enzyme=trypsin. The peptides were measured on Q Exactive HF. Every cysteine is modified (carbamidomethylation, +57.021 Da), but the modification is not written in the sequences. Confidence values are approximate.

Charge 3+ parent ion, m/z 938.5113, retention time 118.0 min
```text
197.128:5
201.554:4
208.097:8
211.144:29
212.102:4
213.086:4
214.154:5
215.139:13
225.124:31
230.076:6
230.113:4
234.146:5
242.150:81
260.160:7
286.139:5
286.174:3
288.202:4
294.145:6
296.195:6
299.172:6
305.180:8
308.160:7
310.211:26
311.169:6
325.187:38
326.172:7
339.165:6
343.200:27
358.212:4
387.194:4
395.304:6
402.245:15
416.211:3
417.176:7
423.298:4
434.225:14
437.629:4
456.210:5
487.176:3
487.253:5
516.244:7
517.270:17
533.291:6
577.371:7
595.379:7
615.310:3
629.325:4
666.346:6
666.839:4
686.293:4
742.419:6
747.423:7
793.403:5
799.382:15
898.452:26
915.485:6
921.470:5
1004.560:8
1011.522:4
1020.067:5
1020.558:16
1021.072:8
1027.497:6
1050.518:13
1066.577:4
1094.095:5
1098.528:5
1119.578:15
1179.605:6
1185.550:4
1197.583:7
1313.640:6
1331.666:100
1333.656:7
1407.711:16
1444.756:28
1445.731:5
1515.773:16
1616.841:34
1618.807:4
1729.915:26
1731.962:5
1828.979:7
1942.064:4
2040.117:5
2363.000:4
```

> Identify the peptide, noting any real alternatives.
LQTLGDFPIVLTALPDDKETLVEASK [99%]

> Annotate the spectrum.
  197.13 internal-TL-H2O
  211.14 internal-PI
  212.10 internal-QT-H2O
  213.09 internal-PD
  214.15 a2
  215.14 internal-TL
  225.12 b2-NH3
  230.11 internal-QT
  234.15 y2
  242.15 b2
  286.14 internal-LGD
  286.17 internal-LTA
  305.18 y3
  310.21 internal-PIV
  325.19 b3-H2O
  326.17 b3-NH3
  343.20 b3
  358.21 internal-FPI
  416.21 y4-H2O
  417.18 internal-GDFP
  423.30 internal-PIVL
  434.23 y4
  456.21 internal-PDDK
  533.29 y5
  595.38 internal-PIVLTA
  666.35 y12++
  666.84 y12++ isotope
  686.29 internal-PDDKET
  747.42 y7
  1004.56 y9
  1020.07 y19++
  1066.58 b10-H2O
  1119.58 y10
  1179.61 y22++
  1313.64 y12-H2O
  1331.67 y12
  1444.76 y13
  1515.77 y14
  1616.84 y15
  1729.92 y16
  1828.98 y17
  1942.06 y18